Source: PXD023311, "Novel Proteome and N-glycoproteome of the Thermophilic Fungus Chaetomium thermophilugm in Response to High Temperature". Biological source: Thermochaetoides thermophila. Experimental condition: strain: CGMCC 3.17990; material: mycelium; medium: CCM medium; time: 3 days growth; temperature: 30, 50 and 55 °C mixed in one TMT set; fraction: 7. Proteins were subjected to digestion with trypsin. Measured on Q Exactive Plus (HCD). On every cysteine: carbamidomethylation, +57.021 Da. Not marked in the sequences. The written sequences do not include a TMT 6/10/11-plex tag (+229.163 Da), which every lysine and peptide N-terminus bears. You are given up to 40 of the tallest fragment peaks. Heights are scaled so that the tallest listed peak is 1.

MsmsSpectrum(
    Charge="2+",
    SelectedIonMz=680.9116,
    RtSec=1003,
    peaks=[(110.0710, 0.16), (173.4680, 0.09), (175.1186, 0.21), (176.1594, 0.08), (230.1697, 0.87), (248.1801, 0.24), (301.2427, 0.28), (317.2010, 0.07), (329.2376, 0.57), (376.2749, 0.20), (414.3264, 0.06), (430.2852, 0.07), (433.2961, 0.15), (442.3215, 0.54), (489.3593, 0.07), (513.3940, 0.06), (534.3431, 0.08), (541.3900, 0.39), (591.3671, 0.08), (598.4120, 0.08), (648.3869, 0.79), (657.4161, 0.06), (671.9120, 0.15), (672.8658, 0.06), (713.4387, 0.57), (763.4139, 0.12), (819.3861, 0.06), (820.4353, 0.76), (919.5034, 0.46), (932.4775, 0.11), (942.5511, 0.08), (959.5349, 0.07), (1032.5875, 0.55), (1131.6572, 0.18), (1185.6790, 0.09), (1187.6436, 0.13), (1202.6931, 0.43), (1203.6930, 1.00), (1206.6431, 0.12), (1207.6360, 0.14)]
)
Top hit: VLVGDGGTGK
Chance of being right: 99%
Precursor mass error: -3.0 ppm
Backbone bonds with an ion: 9 of 9
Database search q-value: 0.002
Source protein: GTP-binding nuclear protein (CTHT_0053970, G0SBL1)
Protein's organism: Chaetomium thermophilum
Precursor neutral mass: 1359.809 Da
Residues whose order the peaks leave open: none
Peaks accounted for: {"tag ion": 230.1697, "y5": 648.3869, "y7": 820.4353, "b5": 713.4387, "b1": 329.2376, "y9": 1032.5875, "b2": 442.3215, "y8": 919.5034, "b3": 541.3900, "a1": 301.2427, "y1": 376.2749, "prec-H2O 2+": 671.9120, "y2": 433.2961, "y6": 763.4139, "b4": 598.4120, "y3": 534.3431, "y4": 591.3671, "a2": 414.3264, "a3": 513.3940}